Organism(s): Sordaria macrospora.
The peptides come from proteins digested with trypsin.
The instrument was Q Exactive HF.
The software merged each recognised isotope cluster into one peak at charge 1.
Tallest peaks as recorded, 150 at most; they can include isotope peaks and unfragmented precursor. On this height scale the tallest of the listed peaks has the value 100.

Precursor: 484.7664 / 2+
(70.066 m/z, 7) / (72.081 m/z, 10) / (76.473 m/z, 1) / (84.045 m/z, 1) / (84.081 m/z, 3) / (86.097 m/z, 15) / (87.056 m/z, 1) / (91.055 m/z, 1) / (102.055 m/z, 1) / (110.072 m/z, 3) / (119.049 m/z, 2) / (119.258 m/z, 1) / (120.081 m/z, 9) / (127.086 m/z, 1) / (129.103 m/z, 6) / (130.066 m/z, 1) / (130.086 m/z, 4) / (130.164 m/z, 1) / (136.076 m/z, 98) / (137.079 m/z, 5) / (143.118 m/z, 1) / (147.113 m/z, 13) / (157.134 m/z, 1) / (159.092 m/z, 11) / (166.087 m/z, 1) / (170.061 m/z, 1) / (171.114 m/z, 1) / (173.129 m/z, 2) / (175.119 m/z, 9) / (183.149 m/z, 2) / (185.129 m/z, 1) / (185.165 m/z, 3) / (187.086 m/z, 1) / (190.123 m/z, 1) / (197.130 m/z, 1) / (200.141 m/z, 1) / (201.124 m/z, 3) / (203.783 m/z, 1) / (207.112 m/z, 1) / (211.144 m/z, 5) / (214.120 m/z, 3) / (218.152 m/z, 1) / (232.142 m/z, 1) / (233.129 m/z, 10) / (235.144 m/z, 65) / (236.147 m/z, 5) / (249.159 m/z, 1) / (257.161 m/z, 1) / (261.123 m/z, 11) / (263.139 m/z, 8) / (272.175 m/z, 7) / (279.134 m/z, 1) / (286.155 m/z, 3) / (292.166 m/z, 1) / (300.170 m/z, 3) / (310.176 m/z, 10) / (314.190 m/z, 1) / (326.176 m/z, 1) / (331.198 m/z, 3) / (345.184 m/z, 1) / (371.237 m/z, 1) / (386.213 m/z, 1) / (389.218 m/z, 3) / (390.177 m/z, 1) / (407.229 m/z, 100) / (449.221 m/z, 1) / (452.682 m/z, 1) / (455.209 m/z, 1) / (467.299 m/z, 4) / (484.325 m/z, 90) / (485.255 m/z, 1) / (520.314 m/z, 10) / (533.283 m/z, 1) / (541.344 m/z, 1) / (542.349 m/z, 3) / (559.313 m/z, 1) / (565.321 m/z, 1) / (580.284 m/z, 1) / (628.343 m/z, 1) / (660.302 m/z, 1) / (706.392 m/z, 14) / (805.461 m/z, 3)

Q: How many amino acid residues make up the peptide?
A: Number of residues: 7.

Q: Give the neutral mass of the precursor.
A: Result 967.518 Da; calc: (m/z − 1.00728) × 2.

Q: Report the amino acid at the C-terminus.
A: K = lysine.

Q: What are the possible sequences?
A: YVWIPYK
Confidence: 99%

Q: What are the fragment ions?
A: y1 at 147.113; y2 at 310.176; y3 at 407.229; y4 at 520.314; y5 at 706.392; y6 at 805.461; b2 at 263.139; b3 at 449.221; y1-18 at 129.103; y1-17 at 130.086; y2-18 at 292.166; y3-18 at 389.218; y5-17(2+) at 345.184; a2 at 235.144; int(IP-28) at 183.149; int(IP) at 211.144; int(PY-28) at 233.129; int(PY) at 261.123; int(WI-28) at 272.175; int(VW) at 286.155; int(WI) at 300.170; imm. P at 70.066; imm. V at 72.081; imm. K-17 at 84.081; imm. L/I at 86.097; imm. Y at 136.076; imm. W at 159.092; imm. Y M+1 at 137.079; a2 M+1 at 236.147

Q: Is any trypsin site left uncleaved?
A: No site was missed.

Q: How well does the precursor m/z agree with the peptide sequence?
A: Calculated m/z: 484.7656; error: +1.6 ppm.

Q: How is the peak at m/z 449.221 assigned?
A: m/z 449.221: b3, the first 3 residues (YVW), charge 1+.

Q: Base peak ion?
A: The ion at m/z 407.229 is y3, corresponding to the last 3 residues (PYK), charge 1+.